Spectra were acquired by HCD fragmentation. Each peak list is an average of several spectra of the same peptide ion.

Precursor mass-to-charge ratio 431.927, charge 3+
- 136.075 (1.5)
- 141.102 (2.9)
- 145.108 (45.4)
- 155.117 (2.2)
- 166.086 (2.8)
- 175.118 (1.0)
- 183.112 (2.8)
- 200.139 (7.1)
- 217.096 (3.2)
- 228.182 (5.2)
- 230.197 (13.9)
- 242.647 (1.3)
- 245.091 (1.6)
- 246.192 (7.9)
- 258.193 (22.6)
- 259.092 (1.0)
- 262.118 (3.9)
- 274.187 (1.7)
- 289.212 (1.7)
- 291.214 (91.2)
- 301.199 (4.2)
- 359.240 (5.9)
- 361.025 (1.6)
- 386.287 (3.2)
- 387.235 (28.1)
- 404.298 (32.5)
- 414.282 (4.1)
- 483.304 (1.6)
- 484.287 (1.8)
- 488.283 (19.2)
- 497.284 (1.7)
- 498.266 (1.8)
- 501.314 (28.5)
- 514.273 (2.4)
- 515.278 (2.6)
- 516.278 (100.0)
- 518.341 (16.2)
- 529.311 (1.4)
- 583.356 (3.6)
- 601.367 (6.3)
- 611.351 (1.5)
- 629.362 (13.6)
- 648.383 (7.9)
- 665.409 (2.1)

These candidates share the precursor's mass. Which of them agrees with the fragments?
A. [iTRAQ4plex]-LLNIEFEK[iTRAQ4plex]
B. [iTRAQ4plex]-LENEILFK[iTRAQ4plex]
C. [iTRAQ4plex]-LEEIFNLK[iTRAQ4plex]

C
b and y ions matched to peaks: 2 for A, 3 for B and 8 for C.

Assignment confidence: very high
Interpreted peaks: cleaved tag at 145.108, a1 at 230.197, b1 at 258.193, int. EE at 259.092, int. FN at 262.118, y1-NH3 at 274.187, y1 at 291.214, a2 at 359.240, y2-H2O at 386.287, b2 at 387.235, y2 at 404.298, a3 at 488.283, b3-H2O at 498.266, y3-NH3 at 501.314, b3 at 516.278, y3 at 518.341, a4 at 601.367, b4-H2O at 611.351, b4 at 629.362, y4-NH3 at 648.383, y4 at 665.409